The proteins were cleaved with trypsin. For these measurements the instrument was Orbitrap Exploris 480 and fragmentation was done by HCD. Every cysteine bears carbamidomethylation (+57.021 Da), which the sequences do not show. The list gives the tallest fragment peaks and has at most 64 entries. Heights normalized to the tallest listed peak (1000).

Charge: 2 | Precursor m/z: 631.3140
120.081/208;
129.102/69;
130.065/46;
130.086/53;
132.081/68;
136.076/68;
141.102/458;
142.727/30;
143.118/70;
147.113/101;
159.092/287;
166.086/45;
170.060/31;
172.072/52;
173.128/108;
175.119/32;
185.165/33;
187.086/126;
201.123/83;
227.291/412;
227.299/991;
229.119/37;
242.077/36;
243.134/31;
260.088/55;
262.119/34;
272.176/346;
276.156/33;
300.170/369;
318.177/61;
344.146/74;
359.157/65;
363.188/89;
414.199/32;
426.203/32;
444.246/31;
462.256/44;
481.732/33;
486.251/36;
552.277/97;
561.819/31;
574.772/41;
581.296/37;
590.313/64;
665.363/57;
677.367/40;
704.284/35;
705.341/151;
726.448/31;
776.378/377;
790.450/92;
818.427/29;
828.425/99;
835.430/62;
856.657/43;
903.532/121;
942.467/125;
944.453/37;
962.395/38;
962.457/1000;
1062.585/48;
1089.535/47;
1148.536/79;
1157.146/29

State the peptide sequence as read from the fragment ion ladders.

The precursor has m/z 631.3140 and charge 2+, which gives a neutral mass of 1260.613 Da.

Start at 19.018 (water plus a proton) and follow the y series from the C-terminus:
y1 147.113: +128.095 = K
y2 276.156: +129.043 = E
y3 363.188: +87.032 = S
y4 462.256: +99.068 = V
y5 590.313: +128.057 = Q
y6 705.341: +115.028 = D
y7 776.378: +71.037 = A
y8 962.457: +186.079 = W
y9 1148.536: +186.079 = W
End of the y ladder to MH+: 113.08 = L/I

Starting from a proton (1.007), the b series reads from the N-terminus:
b2 300.170: +299.163 = a gap consistent with L/I + W
b3 486.251: +186.081 = W

Matched peptide: LWWADQVSEK. Calculated mass: 1260.614 Da. Caveat: nothing in these steps tells L from I.

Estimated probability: 99%
Peak identities: y8 = 962.457 | y7 = 776.378 | b2 = 300.170 | a2 = 272.176 | imm(W) = 159.092 | y6 = 705.341 | y1 = 147.113 | y3 = 363.188 | y9 = 1148.536 | y1-H2O = 129.102 | y5 = 590.313 | y1-NH3 = 130.086 | y4 = 462.256 | y9 2+ = 574.772 | y8-H2O = 944.453 | b3 = 486.251 | y2 = 276.156 | y8 2+ = 481.732 | ADQV internal = 414.199 | y4-H2O = 444.246
Probably mixed in: GNFNYIEFTR (2+, m/z 630.80): b2 = 172.072 | y1 = 175.119 | y4 = 552.277 | y5 = 665.363 | y6 = 828.425 | y7 = 942.467 | y8 = 1089.535